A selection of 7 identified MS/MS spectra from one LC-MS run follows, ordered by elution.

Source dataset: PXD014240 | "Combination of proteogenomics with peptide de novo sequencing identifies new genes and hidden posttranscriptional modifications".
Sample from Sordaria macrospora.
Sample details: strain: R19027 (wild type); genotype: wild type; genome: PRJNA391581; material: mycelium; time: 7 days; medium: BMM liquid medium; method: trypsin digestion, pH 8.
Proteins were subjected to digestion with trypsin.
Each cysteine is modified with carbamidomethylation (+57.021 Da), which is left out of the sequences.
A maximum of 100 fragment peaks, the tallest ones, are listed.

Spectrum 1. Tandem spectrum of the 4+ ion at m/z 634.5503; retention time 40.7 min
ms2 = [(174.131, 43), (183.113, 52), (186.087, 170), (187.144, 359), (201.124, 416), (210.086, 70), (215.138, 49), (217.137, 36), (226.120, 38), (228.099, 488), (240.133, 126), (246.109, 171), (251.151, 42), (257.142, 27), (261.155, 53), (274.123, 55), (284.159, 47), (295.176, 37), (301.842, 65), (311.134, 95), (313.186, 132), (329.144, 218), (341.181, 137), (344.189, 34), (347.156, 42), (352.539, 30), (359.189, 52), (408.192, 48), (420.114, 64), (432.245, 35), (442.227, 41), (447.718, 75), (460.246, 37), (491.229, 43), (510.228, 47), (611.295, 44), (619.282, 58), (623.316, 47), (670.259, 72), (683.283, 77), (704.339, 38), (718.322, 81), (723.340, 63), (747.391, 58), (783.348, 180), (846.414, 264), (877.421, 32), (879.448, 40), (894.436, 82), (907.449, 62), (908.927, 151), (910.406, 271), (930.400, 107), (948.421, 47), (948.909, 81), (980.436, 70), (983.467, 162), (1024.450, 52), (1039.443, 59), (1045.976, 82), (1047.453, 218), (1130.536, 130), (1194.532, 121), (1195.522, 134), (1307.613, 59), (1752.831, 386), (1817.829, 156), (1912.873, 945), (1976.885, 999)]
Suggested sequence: VTGSTICGSDLHLFHGAVM(ox)QM(ox)NK
Reliability: almost certain, 98%
Not ruled out: -
Mods: oxidation on M19 and oxidation on M21 | Explained intensity: 57% | Source protein: Alcohol dehydrogenase-like N-terminal domain-containing protein (SMACR_05859, A0A8S8ZFX1)
Marked peaks:
183.113: b2-H2O
201.124: b2
228.099: int. TGS-H2O
240.133: b3-H2O
246.109: int. TGS
261.155: y2
347.156: int. TGST
359.189: int. GSTI
408.192: y3
420.114: int. CGSD
619.282: y5-CH4SO
683.283: y5
846.414: y8-CH4SO
877.421: b17^2
908.927: y16^2
910.406: y8
980.436: y17-NH3^2
983.467: y9-CH4SO
1047.453: y9
1130.536: y20-H2O^2
1194.532: y10
1307.613: y11
1912.873: y17-CH4SO
1976.885: y17

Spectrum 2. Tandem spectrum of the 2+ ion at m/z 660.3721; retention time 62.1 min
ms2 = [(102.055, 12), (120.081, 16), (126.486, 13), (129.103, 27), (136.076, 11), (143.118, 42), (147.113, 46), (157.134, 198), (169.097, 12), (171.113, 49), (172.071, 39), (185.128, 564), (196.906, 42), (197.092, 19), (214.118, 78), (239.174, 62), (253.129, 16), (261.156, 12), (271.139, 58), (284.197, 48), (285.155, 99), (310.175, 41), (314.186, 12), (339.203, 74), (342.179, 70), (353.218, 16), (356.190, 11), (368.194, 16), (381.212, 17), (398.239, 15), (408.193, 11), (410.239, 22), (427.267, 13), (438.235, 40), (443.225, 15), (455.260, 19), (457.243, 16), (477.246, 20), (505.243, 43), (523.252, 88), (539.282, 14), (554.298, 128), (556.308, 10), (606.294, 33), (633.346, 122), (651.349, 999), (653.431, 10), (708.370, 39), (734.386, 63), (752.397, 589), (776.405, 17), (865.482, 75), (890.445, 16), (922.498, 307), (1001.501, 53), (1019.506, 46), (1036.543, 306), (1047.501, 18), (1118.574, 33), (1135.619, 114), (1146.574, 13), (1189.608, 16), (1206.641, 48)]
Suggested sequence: IAVNGITPPFYK
Reliability: almost certain, 99%
Not ruled out: -
Mods: none | Explained intensity: 85% | Source protein: Peptidase A1 domain-containing protein (SMACR_03712, A0A8S8ZYK3)
Marked peaks:
120.081: Imm-F
129.103: y1-H2O
136.076: Imm-Y
143.118: int. AV-CO
147.113: y1
157.134: a2
171.113: int. AV
172.071: int. NG
185.128: b2
214.118: int. VN
271.139: int. VNG
284.197: b3
285.155: int. AVN
310.175: y2
342.179: int. PPF
368.194: y6-NH3^2
381.212: b4-NH3
398.239: b4
408.193: int. PFY
427.267: a5
438.235: b5-NH3
443.225: int. TPPF
455.260: b5
457.243: y3
505.243: int. PPFY
554.298: y4
651.349: y5
734.386: y6-H2O
752.397: y6
865.482: y7
922.498: y8
1019.506: y9-NH3
1036.543: y9
1118.574: y10-NH3
1135.619: y10
1189.608: y11-NH3
1206.641: y11

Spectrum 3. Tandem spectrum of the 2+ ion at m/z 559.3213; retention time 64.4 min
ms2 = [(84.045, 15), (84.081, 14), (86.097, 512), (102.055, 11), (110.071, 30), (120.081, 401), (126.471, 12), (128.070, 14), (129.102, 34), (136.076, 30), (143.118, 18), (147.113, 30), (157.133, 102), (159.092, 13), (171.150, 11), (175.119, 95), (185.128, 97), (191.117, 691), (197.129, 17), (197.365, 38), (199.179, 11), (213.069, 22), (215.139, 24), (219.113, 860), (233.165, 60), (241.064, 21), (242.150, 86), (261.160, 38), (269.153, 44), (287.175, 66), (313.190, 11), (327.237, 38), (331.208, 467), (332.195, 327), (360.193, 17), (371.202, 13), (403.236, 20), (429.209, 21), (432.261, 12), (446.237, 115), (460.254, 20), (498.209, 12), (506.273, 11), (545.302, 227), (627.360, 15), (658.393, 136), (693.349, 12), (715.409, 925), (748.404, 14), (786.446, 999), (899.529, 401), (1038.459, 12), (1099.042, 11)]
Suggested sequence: AFLAGLVDGVR
Reliability: almost certain, 99%
Not ruled out: -
Mods: none | Explained intensity: 91% | Source protein: DNA replication complex GINS protein PSF2 (SMACR_01027, A0A8S8ZPW2)
Marked peaks:
86.097: Imm-L/I
120.081: Imm-F
157.133: int. LA-CO
175.119: y1
185.128: int. LA
191.117: a2
219.113: b2
233.165: int. FL-CO
242.150: int. LAG
261.160: int. FL
331.208: y3
332.195: b3
403.236: b4
429.209: y4-NH3
432.261: a5
446.237: y4
460.254: b5
545.302: y5
658.393: y6
715.409: y7
786.446: y8
899.529: y9

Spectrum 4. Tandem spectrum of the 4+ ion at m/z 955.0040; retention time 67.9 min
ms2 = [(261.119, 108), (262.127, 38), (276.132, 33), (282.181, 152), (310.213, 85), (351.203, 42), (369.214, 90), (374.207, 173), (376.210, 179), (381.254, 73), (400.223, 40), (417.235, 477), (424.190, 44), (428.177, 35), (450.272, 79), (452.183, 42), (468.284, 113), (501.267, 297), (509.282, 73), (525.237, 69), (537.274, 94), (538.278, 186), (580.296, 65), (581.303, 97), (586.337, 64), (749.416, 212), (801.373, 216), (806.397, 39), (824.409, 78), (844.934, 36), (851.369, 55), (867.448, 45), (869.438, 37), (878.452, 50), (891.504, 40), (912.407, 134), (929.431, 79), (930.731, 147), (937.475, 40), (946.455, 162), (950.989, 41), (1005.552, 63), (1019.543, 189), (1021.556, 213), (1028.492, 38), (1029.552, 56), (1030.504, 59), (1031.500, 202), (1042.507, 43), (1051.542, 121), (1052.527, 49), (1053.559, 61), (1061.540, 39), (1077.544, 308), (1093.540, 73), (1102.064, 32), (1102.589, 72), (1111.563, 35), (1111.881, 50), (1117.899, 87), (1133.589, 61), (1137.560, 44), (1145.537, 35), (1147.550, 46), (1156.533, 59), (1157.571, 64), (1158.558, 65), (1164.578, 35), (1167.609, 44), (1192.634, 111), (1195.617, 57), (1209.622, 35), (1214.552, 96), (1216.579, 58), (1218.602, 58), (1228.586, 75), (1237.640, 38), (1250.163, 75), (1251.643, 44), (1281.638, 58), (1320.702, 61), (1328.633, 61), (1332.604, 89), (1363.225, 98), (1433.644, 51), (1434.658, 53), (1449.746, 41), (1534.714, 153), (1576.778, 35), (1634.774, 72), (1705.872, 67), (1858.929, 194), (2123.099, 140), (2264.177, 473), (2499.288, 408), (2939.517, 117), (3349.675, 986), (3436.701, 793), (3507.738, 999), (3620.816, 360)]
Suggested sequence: VPIASPTPDSQPKPQAPLTADQQEKYNWLLEQVK
Reliability: highly likely, 90%
Not ruled out: -
Mods: none | Explained intensity: 42% | Source protein: CRAL-TRIO domain-containing protein (SMACR_03125, A0A8S8ZZQ3)
Marked peaks:
282.181: int. PIA
310.213: b3
381.254: b4
428.177: int. PDSQ
450.272: b5-H2O
468.284: b5
844.934: y13-NH3^2
878.452: b9
937.475: y15-H2O^2
946.455: y15^2
1029.552: y8
1053.559: y17^2
1093.540: b11
1102.064: y18^2
1111.563: b22-H2O^2
1137.560: y19^2
1192.634: y9
1250.163: y21^2
1320.702: y10
1449.746: y11
1705.872: y13
2499.288: y21
2939.517: y25
3349.675: y29
3436.701: y30
3507.738: y31
3620.816: y32

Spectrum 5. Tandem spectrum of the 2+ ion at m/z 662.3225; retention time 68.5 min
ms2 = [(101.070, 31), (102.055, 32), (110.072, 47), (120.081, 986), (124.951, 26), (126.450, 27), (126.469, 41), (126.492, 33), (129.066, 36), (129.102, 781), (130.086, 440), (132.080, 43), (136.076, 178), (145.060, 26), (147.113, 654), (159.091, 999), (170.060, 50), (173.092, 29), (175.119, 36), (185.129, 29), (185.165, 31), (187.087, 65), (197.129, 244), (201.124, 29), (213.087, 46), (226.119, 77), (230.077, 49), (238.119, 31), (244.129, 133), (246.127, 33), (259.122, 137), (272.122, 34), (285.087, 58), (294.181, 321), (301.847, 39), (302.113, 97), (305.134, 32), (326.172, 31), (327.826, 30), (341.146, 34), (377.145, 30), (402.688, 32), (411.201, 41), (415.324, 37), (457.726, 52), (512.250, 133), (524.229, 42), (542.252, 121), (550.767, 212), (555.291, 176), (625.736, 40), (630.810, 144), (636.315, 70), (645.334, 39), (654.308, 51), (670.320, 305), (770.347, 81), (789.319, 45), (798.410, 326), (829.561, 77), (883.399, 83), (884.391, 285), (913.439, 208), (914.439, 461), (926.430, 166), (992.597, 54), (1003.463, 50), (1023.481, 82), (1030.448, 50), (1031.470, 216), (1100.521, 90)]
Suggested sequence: (pyro)-QIWDKDNFFK
Reliability: almost certain, 99%
Not ruled out: -
Mods: cyclisation to pyroglutamate on the N-terminus | Explained intensity: 61% | Source protein: FAD-binding PCMH-type domain-containing protein (SMACR_09130, A0A8S8ZHL6)
Marked peaks:
101.070: Imm-Q
120.081: Imm-F
129.102: y1-H2O
130.086: y1-NH3
147.113: y1
159.091: Imm-W
197.129: a2
230.077: int. DN
244.129: int. DK
294.181: y2
302.113: int. WD
377.145: int. DNF
411.201: b3
555.291: y4
636.315: b5-H2O
670.320: y5
798.410: y6
883.399: b7
913.439: y7
1030.448: b8

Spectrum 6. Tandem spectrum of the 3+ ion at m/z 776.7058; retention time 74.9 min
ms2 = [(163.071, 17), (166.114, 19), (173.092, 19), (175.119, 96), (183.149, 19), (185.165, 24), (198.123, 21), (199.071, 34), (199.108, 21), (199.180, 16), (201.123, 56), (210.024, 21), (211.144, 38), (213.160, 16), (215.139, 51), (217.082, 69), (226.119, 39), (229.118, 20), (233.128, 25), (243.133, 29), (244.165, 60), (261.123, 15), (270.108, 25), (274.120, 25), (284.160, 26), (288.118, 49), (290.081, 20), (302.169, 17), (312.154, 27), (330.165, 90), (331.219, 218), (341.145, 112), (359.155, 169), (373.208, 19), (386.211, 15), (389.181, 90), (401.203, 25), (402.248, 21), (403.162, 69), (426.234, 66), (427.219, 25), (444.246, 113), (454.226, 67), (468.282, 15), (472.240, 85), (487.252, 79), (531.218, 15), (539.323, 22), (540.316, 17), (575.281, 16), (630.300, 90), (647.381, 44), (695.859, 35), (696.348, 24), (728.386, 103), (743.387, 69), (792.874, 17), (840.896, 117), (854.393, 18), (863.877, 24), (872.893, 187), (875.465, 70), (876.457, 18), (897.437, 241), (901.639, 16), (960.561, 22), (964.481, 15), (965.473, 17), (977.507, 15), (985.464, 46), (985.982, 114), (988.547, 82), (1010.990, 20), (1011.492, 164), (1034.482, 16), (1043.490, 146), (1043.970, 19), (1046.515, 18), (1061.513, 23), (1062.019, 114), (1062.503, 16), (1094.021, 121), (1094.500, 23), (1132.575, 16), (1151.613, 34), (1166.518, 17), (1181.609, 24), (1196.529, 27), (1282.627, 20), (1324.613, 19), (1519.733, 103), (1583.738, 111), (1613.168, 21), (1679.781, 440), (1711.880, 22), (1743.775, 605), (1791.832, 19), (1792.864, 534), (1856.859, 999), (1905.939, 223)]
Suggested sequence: AATDILCELQVETFGSM(ox)DRR
Reliability: highly likely, 90%
Not ruled out: -
Mods: oxidation on M17 | Explained intensity: 56% | Source protein: PCI domain-containing protein (SMACR_04308, A0A8S9A2G9)
Marked peaks:
166.114: y2^2
175.119: y1
226.119: b3-H2O
270.108: int. ATD-H2O
288.118: int. ATD
312.154: int. TDI-H2O
330.165: int. TDI
331.219: y2
341.145: b4-H2O
359.155: b4
401.203: int. ATDI
403.162: int. LCE
444.246: a5
454.226: b5-H2O
472.240: b5
531.218: int. CELQ
863.877: y14-NH3^2
1034.482: y17-NH3^2
1196.529: y10-NH3
1583.738: y13
1679.781: y14-CH4SO
1743.775: y14
1792.864: y15-CH4SO
1856.859: y15
1905.939: y16-CH4SO

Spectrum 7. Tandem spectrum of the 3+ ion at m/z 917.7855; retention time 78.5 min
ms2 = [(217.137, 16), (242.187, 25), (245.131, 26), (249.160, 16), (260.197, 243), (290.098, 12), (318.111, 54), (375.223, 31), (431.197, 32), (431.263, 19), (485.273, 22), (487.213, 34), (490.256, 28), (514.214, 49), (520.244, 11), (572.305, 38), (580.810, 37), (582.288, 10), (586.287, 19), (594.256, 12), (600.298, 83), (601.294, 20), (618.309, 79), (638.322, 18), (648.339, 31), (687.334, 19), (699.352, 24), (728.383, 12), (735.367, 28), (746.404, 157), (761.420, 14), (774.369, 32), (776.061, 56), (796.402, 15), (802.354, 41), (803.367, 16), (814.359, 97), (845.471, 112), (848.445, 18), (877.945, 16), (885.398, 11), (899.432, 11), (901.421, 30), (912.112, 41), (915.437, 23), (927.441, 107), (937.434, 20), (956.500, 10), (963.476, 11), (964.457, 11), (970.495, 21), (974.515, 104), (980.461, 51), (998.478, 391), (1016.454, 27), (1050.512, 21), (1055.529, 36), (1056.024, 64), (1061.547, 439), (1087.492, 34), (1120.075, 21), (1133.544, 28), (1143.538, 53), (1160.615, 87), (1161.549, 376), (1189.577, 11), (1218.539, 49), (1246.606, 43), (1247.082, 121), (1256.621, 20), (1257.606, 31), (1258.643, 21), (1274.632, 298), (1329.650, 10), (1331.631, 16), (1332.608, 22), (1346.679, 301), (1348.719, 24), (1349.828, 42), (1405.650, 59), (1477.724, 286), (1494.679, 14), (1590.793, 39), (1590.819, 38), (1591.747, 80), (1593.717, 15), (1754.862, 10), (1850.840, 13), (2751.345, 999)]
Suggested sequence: (pyro)-QISDSKGDIAYLMADVSEVKQDDIK
Reliability: almost certain, 99%
Not ruled out: -
Mods: cyclisation to pyroglutamate on the N-terminus | Explained intensity: 82% | Source protein: 2-oxoglutarate reductase (SMACR_04507, A0A8S8ZX46)
Marked peaks:
217.137: int. LM-CO
242.187: y2-H2O
245.131: int. LM
260.197: y2
290.098: int. SDS
318.111: int. MAD
375.223: y3
431.197: int. LMAD
485.273: int. EVKQ
487.213: int. KQDD
490.256: y4
514.214: b5
572.305: y10-NH3^2
580.810: y10^2
600.298: y5-H2O
618.309: y5
638.322: y11^2
746.404: y6
814.359: b8
845.471: y7
912.112: prec-NH3^3
927.441: b9
956.500: y8-H2O
974.515: y8
980.461: b10-H2O
998.478: b10
1055.529: y19^2
1056.024: y19^2 M+1
1061.547: y9
1133.544: a11
1143.538: b11-H2O
1160.615: y10
1161.549: b11
1256.621: b12-H2O
1257.606: b12-NH3
1274.632: b12
1329.650: y12-NH3
1346.679: y12
1405.650: b13
1477.724: y13
1590.793: y14
1591.747: b15
2751.345: prec